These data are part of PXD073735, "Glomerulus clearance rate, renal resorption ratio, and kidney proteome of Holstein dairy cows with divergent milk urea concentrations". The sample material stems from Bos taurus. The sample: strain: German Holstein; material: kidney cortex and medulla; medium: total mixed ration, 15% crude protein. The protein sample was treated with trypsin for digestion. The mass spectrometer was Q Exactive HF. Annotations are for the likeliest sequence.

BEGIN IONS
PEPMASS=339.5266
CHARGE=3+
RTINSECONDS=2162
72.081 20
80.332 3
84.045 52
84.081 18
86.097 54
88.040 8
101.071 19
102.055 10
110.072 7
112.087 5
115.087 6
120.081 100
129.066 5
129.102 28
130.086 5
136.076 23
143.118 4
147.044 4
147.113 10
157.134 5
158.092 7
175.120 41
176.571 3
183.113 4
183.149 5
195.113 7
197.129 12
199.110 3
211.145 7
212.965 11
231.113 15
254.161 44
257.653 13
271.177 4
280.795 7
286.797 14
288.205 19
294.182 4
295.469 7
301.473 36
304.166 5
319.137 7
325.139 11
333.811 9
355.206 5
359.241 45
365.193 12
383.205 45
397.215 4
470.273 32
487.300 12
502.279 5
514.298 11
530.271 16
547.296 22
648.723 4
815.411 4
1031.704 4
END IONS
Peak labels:
y1+: 175.120
y2+: 288.205
y3+: 359.241
y4+: 487.300
b2+: 254.161
b3+: 383.205
b4+: 530.271
b6++: 365.193
y1-NH3+: 158.092
y2-NH3+: 271.177
y4-NH3+: 470.273
a3+: 355.206
a4+: 502.279
immonium E-H2O: 84.045
immonium L/I: 86.097
immonium Q: 101.071
immonium E: 102.055
immonium R-NH3: 112.087
immonium F: 120.081
Peptide: RPEFQALR
ID confidence: very strong, 99%
Runners-up: none
Mods: none; Elemental formula: C45H73N15O12; Calculated mass: 1015.5563 Da; Precursor mass error: +1.6 ppm; Intensity explained: 59%; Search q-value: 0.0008; Stretches of unproven order: R1-P2